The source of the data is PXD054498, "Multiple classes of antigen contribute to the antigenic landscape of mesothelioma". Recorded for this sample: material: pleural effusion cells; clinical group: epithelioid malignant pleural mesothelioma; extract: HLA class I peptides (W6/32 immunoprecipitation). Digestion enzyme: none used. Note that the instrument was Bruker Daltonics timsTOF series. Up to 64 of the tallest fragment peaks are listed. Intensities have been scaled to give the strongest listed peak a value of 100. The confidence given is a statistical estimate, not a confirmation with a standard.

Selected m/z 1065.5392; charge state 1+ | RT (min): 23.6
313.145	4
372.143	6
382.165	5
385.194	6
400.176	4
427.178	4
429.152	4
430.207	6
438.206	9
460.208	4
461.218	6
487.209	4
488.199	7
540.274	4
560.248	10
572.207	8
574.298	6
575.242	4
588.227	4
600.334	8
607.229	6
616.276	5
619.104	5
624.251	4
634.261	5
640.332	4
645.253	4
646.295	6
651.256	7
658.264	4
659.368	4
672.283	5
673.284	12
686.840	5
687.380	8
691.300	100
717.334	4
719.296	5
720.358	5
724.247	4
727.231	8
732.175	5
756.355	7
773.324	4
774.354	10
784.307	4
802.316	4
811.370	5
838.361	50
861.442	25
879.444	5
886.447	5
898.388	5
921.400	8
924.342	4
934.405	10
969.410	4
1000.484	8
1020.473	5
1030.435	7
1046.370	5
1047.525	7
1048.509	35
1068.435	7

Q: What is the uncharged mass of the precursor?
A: The neutral mass is 1064.532 Da, from (m/z − 1.00728) × 1.

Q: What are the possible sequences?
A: KVFPQSSSW - highly likely

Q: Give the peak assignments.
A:
691.30,y6+
838.36,y7+
600.33,b5+
687.38,b6+
861.44,b8+
673.28,y6-H2O+
1047.53,p-H2O+
1048.51,p-NH3+
313.15,internal PQS
400.18,internal PQSS
487.21,internal PQSSS

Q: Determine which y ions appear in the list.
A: y6 and y7.

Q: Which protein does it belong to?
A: Disks large homolog 5 (DLG5, Q8TDM6), residues 794 to 802.

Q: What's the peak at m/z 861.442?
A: The ion b8+ gives the peak at m/z 861.442; it corresponds to the first 8 residues (KVFPQSSS), charge 1+.

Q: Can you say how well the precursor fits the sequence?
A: Taking 1065.5364 as the calculated m/z, the error equals +2.7 ppm.